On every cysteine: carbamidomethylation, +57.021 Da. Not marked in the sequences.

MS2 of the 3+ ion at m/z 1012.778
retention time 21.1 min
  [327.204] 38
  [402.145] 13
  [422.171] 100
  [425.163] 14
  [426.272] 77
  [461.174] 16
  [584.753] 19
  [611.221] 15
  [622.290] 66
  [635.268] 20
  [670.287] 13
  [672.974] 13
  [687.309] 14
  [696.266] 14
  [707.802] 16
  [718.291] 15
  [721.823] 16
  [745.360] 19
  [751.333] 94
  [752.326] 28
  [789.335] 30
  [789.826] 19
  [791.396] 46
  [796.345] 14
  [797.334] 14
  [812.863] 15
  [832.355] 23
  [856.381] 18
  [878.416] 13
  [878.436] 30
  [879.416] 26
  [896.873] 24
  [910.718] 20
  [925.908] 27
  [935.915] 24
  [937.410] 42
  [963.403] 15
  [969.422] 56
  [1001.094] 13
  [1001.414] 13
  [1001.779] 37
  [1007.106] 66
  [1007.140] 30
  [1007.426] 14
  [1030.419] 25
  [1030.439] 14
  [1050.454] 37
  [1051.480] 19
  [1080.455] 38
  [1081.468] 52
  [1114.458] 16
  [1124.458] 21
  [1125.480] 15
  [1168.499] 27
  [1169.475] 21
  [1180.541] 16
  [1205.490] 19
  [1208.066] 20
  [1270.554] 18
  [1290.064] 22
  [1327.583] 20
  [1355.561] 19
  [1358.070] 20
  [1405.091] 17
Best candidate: NLVVSDYSTGSSYSYSGTSGSWESIDCK 90%
Share of listed intensity explained: 42%
Precursor neutral mass: 3035.312 Da
Order taken from the database: N1-L2, S5-Y7, S8-Y13, S14-T18, G20-S21, S24-I25, D26-K28
Fragment assignments: [(422.171, "y3"), (751.333, "y6"), (426.272, "b4"), (1007.106, "precursor-17^3+"), (622.290, "y5"), (1081.468, "y9"), (791.396, "b7"), (937.410, "y7"), (327.204, "b3"), (1168.499, "y10"), (832.355, "y15^2+"), (584.753, "y10^2+"), (1355.561, "y25^2+"), (1405.091, "y26^2+"), (1114.458, "y21-18^2+"), (1007.426, "y8-17")]

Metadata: Species listed for the study: Pichia kudriavzevii and Pichia kluyveri. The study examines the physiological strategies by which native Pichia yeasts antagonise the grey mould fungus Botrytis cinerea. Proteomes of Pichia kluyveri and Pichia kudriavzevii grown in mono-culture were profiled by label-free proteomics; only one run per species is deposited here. Experimental condition: material: cells from culture; treatment: mono-culture. The proteins had been digested by trypsin. Instrument | timsTOF Pro.